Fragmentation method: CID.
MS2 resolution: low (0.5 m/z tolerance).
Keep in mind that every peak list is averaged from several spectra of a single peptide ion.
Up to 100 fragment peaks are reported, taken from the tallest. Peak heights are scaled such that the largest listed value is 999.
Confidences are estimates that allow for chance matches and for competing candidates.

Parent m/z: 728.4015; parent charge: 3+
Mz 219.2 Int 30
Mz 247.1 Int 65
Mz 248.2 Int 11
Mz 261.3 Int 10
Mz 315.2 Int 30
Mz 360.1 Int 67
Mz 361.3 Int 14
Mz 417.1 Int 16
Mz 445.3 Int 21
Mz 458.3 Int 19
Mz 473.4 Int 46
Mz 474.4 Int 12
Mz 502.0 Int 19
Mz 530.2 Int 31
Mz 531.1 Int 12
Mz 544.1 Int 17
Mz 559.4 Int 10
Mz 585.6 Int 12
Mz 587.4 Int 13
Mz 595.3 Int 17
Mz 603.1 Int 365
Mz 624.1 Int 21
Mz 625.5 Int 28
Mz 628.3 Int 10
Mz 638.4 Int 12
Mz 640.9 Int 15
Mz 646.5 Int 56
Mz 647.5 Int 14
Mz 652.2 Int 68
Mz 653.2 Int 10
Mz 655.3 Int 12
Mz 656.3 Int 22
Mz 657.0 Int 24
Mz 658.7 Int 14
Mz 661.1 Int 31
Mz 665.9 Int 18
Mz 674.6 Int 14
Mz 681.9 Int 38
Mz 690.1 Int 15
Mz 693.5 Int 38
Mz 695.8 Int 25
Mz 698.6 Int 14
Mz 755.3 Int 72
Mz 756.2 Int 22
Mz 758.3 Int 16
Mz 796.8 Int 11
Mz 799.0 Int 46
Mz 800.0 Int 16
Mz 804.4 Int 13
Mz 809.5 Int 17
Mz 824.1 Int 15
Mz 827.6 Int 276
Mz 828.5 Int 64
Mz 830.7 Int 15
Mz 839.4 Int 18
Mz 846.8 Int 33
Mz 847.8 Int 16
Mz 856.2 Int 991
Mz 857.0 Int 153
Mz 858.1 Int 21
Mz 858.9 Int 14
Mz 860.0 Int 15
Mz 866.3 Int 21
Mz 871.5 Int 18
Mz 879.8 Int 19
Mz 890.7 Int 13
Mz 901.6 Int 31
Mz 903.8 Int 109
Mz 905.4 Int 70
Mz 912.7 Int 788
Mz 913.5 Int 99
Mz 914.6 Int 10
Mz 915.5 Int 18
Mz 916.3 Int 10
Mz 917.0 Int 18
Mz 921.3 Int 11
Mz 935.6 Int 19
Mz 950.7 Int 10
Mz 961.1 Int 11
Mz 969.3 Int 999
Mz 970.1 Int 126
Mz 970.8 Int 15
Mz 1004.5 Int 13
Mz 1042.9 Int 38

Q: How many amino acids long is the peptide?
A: It has 20 residues.

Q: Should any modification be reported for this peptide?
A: Negative.

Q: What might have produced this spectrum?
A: VFIIGGSFLYGSALYHPLTK
Match probability: 0.99

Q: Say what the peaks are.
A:
- a2+, 219.2
- b2+, 247.1
- b3+, 360.1
- b3+ isotope, 361.3
- b4+, 473.4
- b4+ isotope, 474.4
- b5+, 530.2
- b5+ isotope, 531.1
- y11++, 625.5
- b7-H2O+, 656.3
- b13++, 657.0
- y12++, 681.9
- y13++, 755.3
- y14++, 799.0
- y15++, 827.6
- y16++, 856.2
- y17++, 912.7
- y18++, 969.3

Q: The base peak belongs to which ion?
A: The peak at m/z 969.3 comes from y18++, that is, the last 18 residues (IIGGSFLYGSALYHPLTK), charge 2+.

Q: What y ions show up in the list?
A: y11, y12, y13, y14, y15, y16, y17 and y18.

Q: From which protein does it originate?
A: Dihydrofolate reductase (dfr1, P36591), residues 361 to 380.

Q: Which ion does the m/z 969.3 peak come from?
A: That's y18++ at m/z 969.3, in other words the last 18 residues (IIGGSFLYGSALYHPLTK), charge 2+.